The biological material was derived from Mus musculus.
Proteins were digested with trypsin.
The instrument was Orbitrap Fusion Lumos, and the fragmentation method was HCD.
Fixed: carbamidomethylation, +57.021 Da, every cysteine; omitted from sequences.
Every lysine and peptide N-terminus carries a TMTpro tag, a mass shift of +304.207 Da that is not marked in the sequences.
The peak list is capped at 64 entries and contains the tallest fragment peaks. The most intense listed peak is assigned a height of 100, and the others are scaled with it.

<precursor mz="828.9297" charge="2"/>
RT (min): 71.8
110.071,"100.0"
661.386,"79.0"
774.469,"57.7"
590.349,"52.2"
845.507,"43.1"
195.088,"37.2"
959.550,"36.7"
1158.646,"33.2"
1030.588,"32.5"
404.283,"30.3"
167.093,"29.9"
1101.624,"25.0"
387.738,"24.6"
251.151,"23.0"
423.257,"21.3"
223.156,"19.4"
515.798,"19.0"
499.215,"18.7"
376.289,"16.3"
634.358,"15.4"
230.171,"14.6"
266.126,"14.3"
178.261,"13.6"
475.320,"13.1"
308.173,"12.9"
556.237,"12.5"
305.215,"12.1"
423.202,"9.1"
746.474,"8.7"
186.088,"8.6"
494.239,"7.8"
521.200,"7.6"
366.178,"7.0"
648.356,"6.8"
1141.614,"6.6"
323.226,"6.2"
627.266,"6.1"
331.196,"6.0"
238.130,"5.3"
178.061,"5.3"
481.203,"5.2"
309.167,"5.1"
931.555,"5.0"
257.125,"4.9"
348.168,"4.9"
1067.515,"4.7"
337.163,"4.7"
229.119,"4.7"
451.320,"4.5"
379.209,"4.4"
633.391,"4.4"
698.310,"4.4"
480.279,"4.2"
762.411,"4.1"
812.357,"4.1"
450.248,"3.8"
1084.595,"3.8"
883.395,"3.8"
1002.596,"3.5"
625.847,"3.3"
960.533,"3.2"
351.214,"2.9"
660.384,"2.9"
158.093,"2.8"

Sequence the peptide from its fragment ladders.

In neutral form, the 2+ precursor at m/z 828.9297 has a mass of 1655.845 Da.

Take water plus a proton (19.018) as the start and read the y series from the C-terminus:
y? 499.215: +480.197 = a stretch of undetermined residues
y? 556.237: +57.022 = G
y? 698.310: +142.073 = maybe A + A
y? 812.357: +114.047 = N
y? 883.395: +71.038 = A
y? 1067.515: +184.120 = a gap that could be A + L/I
Taking the last y ion from MH+ leaves 589.34 = a gap that could be E + R, or V + W, after taking off the terminal +304.21

b ions: N-terminus first, starting mass one proton (1.007):
b1 404.283: +403.276 = V with the terminal +304.21
b2 475.320: +71.037 = A
b3 590.349: +115.029 = D
b4 661.386: +71.037 = A
b5 774.469: +113.083 = L/I
b6 845.507: +71.038 = A
b7 959.550: +114.043 = N
b8 1030.588: +71.038 = A
b9 1101.624: +71.036 = A
b10 1158.646: +57.022 = G
From the final b ion to the whole peptide (MH+ minus water): 480.20 = a stretch of undetermined residues

That gives VADALANAAG{480.197}; these steps do not settle the rest. Read L as L or I.

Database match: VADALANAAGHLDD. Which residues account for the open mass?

HLDD weighs 480.197, for the gap of 480.197.
The peptide's calculated mass is 1655.844 Da.

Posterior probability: 99%
Fragment matches: 110.07 [immonium H], 158.09 [AN-CO internal], 167.09 [GH-CO internal], 186.09 [AN internal], 195.09 [GH internal], 223.16 [HL-CO internal], 229.12 [LD internal], 251.15 [HL internal], 257.13 [ANA internal], 266.13 [AGH internal], 305.22 [whole tag], 308.17 [GHL internal], 337.16 [AAGH internal], 366.18 [HLD internal], 376.29 [a1], 379.21 [AGHL internal], 404.28 [b1], 423.20 [GHLD internal], 475.32 [b2], 481.20 [y4-H2O], 499.22 [y4], 556.24 [y5], 590.35 [b3], 633.39 [a4], 648.36 [b11++], 661.39 [b4], 698.31 [y7], 746.47 [a5], 762.41 [b13++], 774.47 [b5], 812.36 [y8], 845.51 [b6], 883.40 [y9], 931.56 [a7], 959.55 [b7], 1002.60 [a8], 1030.59 [b8], 1067.52 [y11], 1084.60 [b9-NH3], 1101.62 [b9], 1141.61 [b10-NH3], 1158.65 [b10]